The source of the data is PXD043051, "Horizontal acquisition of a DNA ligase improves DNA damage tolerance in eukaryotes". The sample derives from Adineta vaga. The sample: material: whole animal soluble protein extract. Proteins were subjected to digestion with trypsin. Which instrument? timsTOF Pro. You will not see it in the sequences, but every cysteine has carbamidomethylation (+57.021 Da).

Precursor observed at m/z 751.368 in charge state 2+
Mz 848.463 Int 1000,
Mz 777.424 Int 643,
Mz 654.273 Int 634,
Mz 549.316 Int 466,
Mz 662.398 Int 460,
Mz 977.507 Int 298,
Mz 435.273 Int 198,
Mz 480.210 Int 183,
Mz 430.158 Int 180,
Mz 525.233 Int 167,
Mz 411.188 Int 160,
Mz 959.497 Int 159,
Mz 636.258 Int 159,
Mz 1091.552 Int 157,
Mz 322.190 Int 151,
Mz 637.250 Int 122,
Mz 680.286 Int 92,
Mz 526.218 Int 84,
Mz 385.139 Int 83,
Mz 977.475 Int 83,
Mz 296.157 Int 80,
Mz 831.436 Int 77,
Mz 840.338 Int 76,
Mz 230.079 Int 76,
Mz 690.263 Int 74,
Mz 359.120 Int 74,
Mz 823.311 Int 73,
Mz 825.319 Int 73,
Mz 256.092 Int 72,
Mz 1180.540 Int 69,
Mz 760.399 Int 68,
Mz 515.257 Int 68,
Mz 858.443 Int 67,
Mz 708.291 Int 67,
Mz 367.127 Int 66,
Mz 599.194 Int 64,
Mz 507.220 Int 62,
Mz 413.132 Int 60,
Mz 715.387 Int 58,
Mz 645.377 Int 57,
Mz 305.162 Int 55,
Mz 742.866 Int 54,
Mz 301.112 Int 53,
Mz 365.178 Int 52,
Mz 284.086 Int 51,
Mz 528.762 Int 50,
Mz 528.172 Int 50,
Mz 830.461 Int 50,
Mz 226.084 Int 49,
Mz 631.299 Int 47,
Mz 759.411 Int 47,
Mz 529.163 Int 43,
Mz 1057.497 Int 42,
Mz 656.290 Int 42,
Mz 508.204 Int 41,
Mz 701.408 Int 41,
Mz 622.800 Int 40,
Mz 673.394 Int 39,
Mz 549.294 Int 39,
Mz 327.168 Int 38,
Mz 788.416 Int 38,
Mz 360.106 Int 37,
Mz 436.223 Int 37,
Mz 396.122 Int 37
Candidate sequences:
  (-17.03)-QLADNEADLNLFR, secure
Mods: cyclisation to pyroglutamate on the N-terminus
Molecular formula: C65H100N18O23
Monoisotopic mass: 1500.7209 Da
Bonds covered: 9 of 12
Neutral mass: 1500.721 Da
Peak annotations: y7 (848.46) | y6 (777.42) | b6 (654.27) | y4 (549.32) | y5 (662.40) | y8 (977.51) | y3 (435.27) | internal ADNE (430.16) | b5 (525.23) | b4 (411.19) | y8-H2O (959.50) | b6-H2O (636.26) | y9 (1091.55) | y2 (322.19) | b6-NH3 (637.25) | b3 (296.16) | y7-NH3 (831.44) | b8 (840.34) | internal DN (230.08) | internal DNE (359.12) | b8-NH3 (823.31) | b11 (1180.54) | y6-NH3 (760.40) | b7-NH3 (708.29) | b5-H2O (507.22) | y5-NH3 (645.38) | y2-NH3 (305.16) | y7-H2O (830.46) | y6-H2O (759.41) | b5-NH3 (508.20)